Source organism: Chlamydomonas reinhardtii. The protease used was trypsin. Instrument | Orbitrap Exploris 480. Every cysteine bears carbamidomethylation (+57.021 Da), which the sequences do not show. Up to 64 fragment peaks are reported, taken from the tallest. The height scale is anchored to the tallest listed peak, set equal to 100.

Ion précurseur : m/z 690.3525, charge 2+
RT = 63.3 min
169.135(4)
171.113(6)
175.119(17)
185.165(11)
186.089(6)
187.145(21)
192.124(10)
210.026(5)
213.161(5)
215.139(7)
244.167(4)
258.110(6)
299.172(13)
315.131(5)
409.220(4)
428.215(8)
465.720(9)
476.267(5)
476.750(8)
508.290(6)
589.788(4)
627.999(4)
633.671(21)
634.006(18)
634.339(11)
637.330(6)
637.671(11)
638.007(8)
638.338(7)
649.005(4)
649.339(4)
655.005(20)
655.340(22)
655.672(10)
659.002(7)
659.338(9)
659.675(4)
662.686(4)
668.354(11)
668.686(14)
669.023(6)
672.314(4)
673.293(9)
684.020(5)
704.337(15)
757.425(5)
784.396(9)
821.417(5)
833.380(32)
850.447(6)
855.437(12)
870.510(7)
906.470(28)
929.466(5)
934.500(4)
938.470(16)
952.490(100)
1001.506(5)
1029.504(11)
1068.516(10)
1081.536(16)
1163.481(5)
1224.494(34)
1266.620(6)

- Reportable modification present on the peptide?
  The answer is no.

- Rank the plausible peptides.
  LGQEPAFEVYAR (confidence 0.99)

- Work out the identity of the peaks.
  175.119 y1
409.220 y3
508.290 y4
637.330 y5
784.396 y6
855.437 y7
952.490 y8
476.750 y8 2+
1081.536 y9
1266.620 y11
171.113 b2
299.172 b3
428.215 b4
315.131 internal GQE

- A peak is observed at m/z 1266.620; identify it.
  m/z 1266.620 corresponds to y11, i.e. the last 11 residues (GQEPAFEVYAR), charge 1+.

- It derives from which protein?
  glycerol-3-phosphate dehydrogenase (CHLRE_13g577450v5, A0A2K3D061), residues 318 to 329.